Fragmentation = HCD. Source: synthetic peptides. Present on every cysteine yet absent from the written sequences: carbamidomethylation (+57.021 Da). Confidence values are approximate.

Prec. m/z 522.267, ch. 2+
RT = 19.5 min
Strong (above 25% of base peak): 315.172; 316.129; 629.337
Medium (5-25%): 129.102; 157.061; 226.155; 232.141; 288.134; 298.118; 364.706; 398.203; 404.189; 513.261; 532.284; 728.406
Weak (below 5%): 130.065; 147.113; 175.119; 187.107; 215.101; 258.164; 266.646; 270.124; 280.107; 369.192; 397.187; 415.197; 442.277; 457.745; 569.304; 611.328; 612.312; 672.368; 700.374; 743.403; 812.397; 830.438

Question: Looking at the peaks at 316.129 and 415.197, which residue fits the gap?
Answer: The separation is 99.068, consistent with valine (V) at residue mass 99.068.

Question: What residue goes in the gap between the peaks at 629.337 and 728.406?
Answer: gap=99.069; residue=valine (V); residue mass=99.068

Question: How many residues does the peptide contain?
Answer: 9 residues.

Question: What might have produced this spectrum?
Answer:
1) EWVPKGDGR (confidence 0.99)

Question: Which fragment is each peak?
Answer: 175.119: y1+; 226.155: internal PK; 232.141: y2+; 266.646: y5++; 288.134: a2+; 298.118: b2-H2O+; 315.172: y6++; 316.129: b2+; 364.706: y7++; 397.187: b3-H2O+; 398.203: internal PKGD; 404.189: y4+; 415.197: b3+; 457.745: y8++; 513.261: precursor-H2O++; 532.284: y5+; 611.328: y6-H2O+; 612.312: y6-NH3+; 629.337: y6+; 728.406: y7+; 812.397: b7+

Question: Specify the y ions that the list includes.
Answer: y1, y2, y4, y5, y6, y7 and y8.

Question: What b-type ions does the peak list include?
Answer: b2, b3 and b7.

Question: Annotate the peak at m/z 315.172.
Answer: What appears at m/z 315.172 is y6++, namely the last 6 residues (PKGDGR), charge 2+.